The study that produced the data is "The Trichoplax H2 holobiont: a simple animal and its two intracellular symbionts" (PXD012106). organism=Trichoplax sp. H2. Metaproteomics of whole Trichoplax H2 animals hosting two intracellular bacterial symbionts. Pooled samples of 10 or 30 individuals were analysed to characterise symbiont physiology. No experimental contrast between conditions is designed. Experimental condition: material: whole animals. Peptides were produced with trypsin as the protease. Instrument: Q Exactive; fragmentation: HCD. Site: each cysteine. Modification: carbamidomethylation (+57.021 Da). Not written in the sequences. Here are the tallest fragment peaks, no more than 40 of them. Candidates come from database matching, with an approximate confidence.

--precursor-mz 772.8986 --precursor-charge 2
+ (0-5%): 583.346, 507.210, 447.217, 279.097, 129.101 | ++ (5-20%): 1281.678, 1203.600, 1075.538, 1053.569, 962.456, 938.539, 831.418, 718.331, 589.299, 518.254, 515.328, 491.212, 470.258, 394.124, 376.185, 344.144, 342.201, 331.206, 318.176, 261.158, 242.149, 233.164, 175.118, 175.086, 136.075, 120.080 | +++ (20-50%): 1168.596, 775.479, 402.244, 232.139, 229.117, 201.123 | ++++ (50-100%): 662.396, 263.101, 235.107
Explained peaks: {"129.101": "y1-H2O", "201.123": "a2", "229.117": "b2", "318.176": "y3", "342.201": "b3", "447.217": "y4", "470.258": "b4", "518.254": "y5", "583.346": "b5", "718.331": "y7", "831.418": "y8", "962.456": "y9", "1075.538": "y10", "1203.600": "y11"}
Leading candidate: DLLQLMIEAAENGK, probability 0.90
PTMs: none; Elemental formula: C66H113N17O23S; Monoisotopic mass: 1543.7916 Da; Intensity explained: 22%; Backbone bonds with an ion: 9 of 13; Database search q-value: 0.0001; Residues the ladder does not order: D1-L2, E8-A9, N12-K14
Further peaks fit a co-eluting peptide: DFLDDYIFLAVGR, 2+, precursor 772.39. Ions: y1 175.118, y2 232.139, b2 263.101, y3 331.206, b3 376.185, y4 402.244, b4 491.212, y5 515.328, y6 662.396, y7 775.479, y8 938.539, y9 1053.569, y10 1168.596, y11 1281.678